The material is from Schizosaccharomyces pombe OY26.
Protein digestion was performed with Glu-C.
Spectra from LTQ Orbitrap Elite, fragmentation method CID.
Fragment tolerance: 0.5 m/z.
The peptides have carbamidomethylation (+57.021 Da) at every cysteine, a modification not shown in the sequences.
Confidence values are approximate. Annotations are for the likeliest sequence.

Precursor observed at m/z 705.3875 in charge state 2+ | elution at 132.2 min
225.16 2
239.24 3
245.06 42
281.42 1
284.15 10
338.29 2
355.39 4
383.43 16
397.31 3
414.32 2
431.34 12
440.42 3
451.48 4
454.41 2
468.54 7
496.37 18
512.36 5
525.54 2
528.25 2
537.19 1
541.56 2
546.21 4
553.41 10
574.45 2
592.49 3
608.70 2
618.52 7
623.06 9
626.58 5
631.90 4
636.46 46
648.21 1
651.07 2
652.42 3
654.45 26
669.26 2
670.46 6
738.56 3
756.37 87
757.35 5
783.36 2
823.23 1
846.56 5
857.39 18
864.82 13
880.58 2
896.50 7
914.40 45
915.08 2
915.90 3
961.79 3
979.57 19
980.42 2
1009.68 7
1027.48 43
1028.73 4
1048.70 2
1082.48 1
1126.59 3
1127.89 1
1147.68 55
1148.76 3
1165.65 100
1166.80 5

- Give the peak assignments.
  y2 +PE at 245.06, y3 +W at 431.34, y4 +D at 546.21, y6 +PL at 756.37, y7 +T at 857.39, y8 +G at 914.40, y9 +L at 1027.48, y10 +V at 1126.59, b3 +GLL at 284.15, b4 +V at 383.43, b5 +L at 496.37, b6 +G at 553.41, b7 +T at 654.45, b10 +PLD at 979.57, b11 +W at 1165.65, y8-H2O at 896.50, b7-H2O at 636.46, b9-H2O at 846.56, b11-H2O at 1147.68, a4 at 355.39, y6 isotope at 757.35, b10 isotope at 980.42, b11-H2O isotope at 1148.76, b11 isotope at 1166.80

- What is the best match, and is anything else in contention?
  GLLVLGTPLDWPE
Reliability: 99%
Competing matches: none in contention

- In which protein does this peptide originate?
  Glutamate--cysteine ligase (gcs1, Q09768), residues 2 to 14.